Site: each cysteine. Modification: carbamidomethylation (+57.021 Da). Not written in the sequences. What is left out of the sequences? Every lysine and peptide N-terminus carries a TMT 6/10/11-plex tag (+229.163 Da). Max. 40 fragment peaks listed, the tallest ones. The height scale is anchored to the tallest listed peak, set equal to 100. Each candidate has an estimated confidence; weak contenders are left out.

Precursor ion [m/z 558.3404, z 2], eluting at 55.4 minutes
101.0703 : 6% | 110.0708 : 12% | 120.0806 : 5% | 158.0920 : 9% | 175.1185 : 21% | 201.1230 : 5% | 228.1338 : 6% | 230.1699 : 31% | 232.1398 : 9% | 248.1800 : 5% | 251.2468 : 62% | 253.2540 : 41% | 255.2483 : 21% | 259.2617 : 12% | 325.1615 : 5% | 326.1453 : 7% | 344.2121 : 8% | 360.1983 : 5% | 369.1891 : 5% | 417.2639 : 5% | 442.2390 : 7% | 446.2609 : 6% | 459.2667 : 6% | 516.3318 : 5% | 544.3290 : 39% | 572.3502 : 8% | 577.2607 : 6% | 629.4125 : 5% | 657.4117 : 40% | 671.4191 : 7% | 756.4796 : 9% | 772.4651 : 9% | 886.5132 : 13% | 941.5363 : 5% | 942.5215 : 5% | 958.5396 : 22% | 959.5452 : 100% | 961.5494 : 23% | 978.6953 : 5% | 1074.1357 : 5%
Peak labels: 101.07 immonium Q | 158.09 y1-17 | 175.12 y1 | 230.17 intact tag | 232.14 y2 | 344.21 b1 | 360.20 y3 | 417.26 a2 | 442.24 y4-17 | 459.27 y4 | 516.33 a3 | 544.33 b3 | 572.35 y5 | 629.41 a4 | 657.41 b4 | 671.42 y6 | 756.48 b5 | 772.47 y7
Call: NTVIVQGR
Conf.: secure
Modified residues: only the fixed ones
Molecular formula: C45[13C]4H87N14[15N]O14
Calculated monoisotopic mass: 1114.6661 Da
Mass error: +0.1 ppm
Share of listed intensity explained: 38%
Protein match: Large subunit ribosomal protein L18e (MGAL_10B006662, A0A8B6FZD9)
Protein's organism: Mytilus galloprovincialis

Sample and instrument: In terms of species, the sample is from Mytilus galloprovincialis. Proteins were subjected to digestion with trypsin. Data were collected on LTQ Orbitrap Elite.